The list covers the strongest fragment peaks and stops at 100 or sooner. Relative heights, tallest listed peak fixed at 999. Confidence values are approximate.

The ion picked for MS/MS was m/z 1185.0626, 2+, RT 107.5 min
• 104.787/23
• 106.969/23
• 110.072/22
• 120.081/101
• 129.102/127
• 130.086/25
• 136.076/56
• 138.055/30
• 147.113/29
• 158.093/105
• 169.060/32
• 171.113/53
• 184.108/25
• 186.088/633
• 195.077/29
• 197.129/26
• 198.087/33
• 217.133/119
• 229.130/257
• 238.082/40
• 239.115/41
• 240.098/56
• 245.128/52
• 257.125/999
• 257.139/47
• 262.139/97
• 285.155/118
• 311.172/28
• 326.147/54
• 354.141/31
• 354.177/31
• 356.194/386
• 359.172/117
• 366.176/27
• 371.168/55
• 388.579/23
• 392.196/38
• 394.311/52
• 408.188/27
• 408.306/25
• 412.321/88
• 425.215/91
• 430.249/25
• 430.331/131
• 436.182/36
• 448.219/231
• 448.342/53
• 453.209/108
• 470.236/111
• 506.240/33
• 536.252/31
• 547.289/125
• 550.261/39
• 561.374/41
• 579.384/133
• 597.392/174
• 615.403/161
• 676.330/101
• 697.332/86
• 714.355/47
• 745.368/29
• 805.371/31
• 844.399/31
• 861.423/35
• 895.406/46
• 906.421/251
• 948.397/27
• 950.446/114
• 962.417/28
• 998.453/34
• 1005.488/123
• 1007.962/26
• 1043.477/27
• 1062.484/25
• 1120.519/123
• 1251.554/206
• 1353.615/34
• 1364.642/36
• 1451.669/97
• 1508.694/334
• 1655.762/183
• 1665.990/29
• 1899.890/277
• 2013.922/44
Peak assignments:
* 147.113 = y1
* 262.139 = y2
* 448.219 = y3
* 547.289 = y4
* 676.330 = y5
* 805.371 = y6
* 906.421 = y7
* 1120.519 = y9
* 1251.554 = y10
* 1451.669 = y12
* 1508.694 = y13
* 1655.762 = y14
* 1899.890 = y16
* 950.446 = y16^2
* 2013.922 = y17
* 186.088 = b2
* 257.125 = b3
* 356.194 = b4
* 470.236 = b5
* 714.355 = b7
* 861.423 = b8
* 1005.488 = b10
* 1364.642 = b13
* 129.102 = y1-18
* 130.086 = y1-17
* 998.453 = y17-18^2
* 169.060 = b2-17
* 239.115 = b3-18
* 240.098 = b3-17
* 453.209 = b5-17
* 550.261 = b6-17
* 697.332 = b7-17
* 844.399 = b8-17
* 158.093 = a2
* 229.130 = a3
* 171.113 = internal AV
* 217.133 = internal PF-28
* 245.128 = internal PF
* 285.155 = internal AVN
* 311.172 = internal VNP
* 359.172 = internal NPF
* 392.196 = internal PFF
* 506.240 = internal NPFF
* 536.252 = internal PFFGS
* 120.081 = imm(F)
Proposed sequence: NAAVNPFFGSIMDVTEEVWDK
Chance of being right: 0.85
Other candidates: NAAVNPFFGSLMDVTEEVWDK, 0.15
These differ only by I and L, which have the same mass.
Chemical formula: C107H157N25O34S
Theoretical neutral mass: 2368.1045 Da
Error: +2.6 ppm
Explained intensity: 77%
Cleavages seen: 18 of 20
Measured neutral mass: 2368.111 Da
Residues the ladder does not order: N1-A2, P6-F7

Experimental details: Sample from Homo sapiens. Recorded for this sample: material: kidney tissue; method: LC-MS/MS, Q Exactive HF. Fragmented by HCD.